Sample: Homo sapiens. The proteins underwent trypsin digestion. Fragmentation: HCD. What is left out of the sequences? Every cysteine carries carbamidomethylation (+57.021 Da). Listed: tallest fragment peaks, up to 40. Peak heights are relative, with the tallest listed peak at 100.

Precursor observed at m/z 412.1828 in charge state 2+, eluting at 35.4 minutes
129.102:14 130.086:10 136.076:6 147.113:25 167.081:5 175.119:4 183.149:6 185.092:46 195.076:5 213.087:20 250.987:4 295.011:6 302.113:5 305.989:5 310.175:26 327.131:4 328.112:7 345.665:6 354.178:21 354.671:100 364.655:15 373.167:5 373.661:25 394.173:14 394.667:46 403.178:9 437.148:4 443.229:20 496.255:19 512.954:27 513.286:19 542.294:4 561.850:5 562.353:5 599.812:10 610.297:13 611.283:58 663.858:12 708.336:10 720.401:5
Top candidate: DPN[Deamidated]WYK
Chance of being right: 99%
PTMs: deamidation on N3 | Elemental formula: C39H50N8O12 | Theoretical neutral mass: 822.3548 Da | Protein: Tyrosine-protein kinase CSK (CSK, P41240) | Organism: Homo sapiens | Order taken from the database: none
Matched peaks: [(129.102, "y1-H2O"), (130.086, "y1-NH3"), (136.076, "imm Y"), (147.113, "y1"), (185.092, "a2"), (195.076, "b2-H2O"), (213.087, "b2"), (302.113, "internal-N[Deamidated]W"), (310.175, "y2"), (328.112, "b3"), (354.671, "y5++"), (403.178, "prec-H2O++"), (496.255, "y3"), (611.283, "y4"), (708.336, "y5")]